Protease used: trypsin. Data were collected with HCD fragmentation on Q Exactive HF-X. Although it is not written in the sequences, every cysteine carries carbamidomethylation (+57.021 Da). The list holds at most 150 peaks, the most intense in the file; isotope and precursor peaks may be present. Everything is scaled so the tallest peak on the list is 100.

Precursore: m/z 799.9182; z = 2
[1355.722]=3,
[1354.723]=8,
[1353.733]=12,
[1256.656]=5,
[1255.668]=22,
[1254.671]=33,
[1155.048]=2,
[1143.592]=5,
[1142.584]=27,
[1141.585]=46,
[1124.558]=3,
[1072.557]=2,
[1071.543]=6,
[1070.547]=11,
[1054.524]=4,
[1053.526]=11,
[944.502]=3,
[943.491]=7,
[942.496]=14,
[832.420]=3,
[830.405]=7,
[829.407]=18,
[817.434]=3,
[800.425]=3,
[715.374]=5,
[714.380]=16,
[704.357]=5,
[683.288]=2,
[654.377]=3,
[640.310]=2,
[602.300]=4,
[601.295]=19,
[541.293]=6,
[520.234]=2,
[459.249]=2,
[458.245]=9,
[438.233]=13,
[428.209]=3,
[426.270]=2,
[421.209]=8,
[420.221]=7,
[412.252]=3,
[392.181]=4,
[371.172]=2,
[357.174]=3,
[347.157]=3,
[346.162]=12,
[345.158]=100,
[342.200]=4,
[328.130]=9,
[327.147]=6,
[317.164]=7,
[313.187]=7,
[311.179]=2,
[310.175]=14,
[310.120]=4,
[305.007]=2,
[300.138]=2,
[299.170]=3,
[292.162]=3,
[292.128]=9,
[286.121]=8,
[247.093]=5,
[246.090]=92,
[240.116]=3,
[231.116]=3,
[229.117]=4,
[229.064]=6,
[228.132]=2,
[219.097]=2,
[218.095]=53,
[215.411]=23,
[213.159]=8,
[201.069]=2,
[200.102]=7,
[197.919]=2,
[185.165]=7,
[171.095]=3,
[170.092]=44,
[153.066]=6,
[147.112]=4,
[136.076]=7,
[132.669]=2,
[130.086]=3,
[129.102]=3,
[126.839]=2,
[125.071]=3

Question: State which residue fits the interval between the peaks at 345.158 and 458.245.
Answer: Between the peaks lies a gap of 113.087, matching leucine or isoleucine (L/I), for which the residue mass is 113.084.

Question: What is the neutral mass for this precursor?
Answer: 1597.822 Da, obtained as 2 × (m/z − 1.00728).

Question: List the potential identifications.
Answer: NMVIAQIDLYQYK, probability 99%

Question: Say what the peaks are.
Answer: 129.102 = y1-H2O | 130.086 = y1-NH3 | 136.076 = immonium Y | 147.112 = y1 | 185.165 = int(VI-CO) | 200.102 = int(AQ) | 213.159 = int(VI) | 218.095 = a2 | 219.097 = a2 isotope | 229.064 = b2-NH3 | 229.117 = int(ID) | 231.116 = int(MV) | 246.090 = b2 | 247.093 = b2 isotope | 292.128 = int(YQ) | 292.162 = y2-H2O | 310.175 = y2 | 311.179 = y2 isotope | 313.187 = int(IAQ) | 317.164 = a3 | 327.147 = b3-H2O | 328.130 = b3-NH3 | 342.200 = int(IDL) | 345.158 = b3 | 346.162 = b3 isotope | 357.174 = int(QID) | 392.181 = int(DLY) | 412.252 = int(VIAQ) | 420.221 = y3-H2O | 421.209 = y3-NH3 | 426.270 = int(IAQI) | 438.233 = y3 | 458.245 = b4 | 459.249 = b4 isotope | 601.295 = y4 | 602.300 = y4 isotope | 640.310 = b6-NH3 | 714.380 = y5 | 829.407 = y6 | 830.405 = y6 isotope | 942.496 = y7 | 1053.526 = y8-NH3 | 1054.524 = y8-NH3 isotope | 1070.547 = y8 | 1071.543 = y8 isotope | 1124.558 = y9-NH3 | 1141.585 = y9 | 1142.584 = y9 isotope | 1143.592 = y9 2nd isotope | 1254.671 = y10 | 1255.668 = y10 isotope | 1353.733 = y11